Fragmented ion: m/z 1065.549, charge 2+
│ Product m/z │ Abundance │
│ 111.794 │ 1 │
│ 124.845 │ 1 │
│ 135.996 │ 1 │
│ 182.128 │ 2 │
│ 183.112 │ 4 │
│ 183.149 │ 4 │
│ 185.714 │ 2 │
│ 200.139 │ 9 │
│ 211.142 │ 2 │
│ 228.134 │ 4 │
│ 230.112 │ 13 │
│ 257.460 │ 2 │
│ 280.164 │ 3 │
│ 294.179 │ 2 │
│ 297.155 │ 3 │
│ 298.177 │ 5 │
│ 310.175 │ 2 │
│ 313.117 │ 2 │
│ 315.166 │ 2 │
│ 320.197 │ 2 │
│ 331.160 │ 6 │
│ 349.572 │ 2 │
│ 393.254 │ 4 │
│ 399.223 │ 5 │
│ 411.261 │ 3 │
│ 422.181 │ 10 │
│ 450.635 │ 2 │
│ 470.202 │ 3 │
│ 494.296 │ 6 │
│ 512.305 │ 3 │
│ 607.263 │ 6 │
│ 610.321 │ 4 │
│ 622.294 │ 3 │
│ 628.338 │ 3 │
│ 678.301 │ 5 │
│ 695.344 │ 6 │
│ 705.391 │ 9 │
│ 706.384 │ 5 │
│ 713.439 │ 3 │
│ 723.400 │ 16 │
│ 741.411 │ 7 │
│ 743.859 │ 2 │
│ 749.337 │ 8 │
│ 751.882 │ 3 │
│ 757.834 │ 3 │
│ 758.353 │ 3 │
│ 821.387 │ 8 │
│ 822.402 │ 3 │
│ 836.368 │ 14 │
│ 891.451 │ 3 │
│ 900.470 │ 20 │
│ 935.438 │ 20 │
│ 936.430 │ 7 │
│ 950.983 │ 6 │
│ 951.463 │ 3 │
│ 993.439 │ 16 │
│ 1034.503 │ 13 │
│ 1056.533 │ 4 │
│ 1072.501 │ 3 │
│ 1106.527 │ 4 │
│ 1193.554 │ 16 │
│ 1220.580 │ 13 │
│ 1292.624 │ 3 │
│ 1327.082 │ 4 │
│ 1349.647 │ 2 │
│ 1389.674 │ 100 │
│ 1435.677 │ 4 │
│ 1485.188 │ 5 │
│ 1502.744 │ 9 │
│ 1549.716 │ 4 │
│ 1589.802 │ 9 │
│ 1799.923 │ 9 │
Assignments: 422.181 -> y3 +SC(cam)R, 622.294 -> y5 +SI, 821.387 -> y7 +QA, 993.439 -> y9 +GD, 1106.527 -> y10 +L, 1193.554 -> y11 +S, 1292.624 -> y12 +V, 1389.674 -> y13 +P, 695.344 -> y13^2+, 1502.744 -> y14 +L, 751.882 -> y14^2+, 1589.802 -> y15 +S, 1799.923 -> y17 +PL, 900.470 -> y17^2+, 950.983 -> y18^2+ +T, 230.112 -> b2 +TQ, 331.160 -> b3 +T, 741.411 -> b7, 891.451 -> y17-H2O^2+, 610.321 -> b6-H2O, 723.400 -> b7-H2O, 1056.533 -> prec-H2O^2+, 183.149 -> internal PL-CO, 211.142 -> internal PL, 280.164 -> internal PLS-H2O, 298.177 -> internal PLS, 399.223 -> internal TPLS, 411.261 -> internal PLSL
Peptide: TQTPLSLPVSLGDQASISC(cam)R
Chance of being right: 99%
PTMs: carbamidomethylation on C19 | Chemical formula: C89H152N26O32S | Theoretical neutral mass: 2129.0787 Da | Intensity explained: 59% | Bond coverage: 12 of 19 | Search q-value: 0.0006 | Cleavage: one end was not made by the enzyme

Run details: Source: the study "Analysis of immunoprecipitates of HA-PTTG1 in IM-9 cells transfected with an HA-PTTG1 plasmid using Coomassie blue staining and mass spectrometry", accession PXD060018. Material from Homo sapiens was analysed. Anti-HA immunoprecipitation from IM-9 cells transfected with HA-PTTG1; SDS-PAGE, Coomassie-stained bands excised, alkylated, trypsin-digested; nano-LC-MS/MS on LTQ Orbitrap with 1100 HPLC. Proteolysis was carried out with trypsin. Spectra from LTQ Orbitrap, fragmentation method HCD.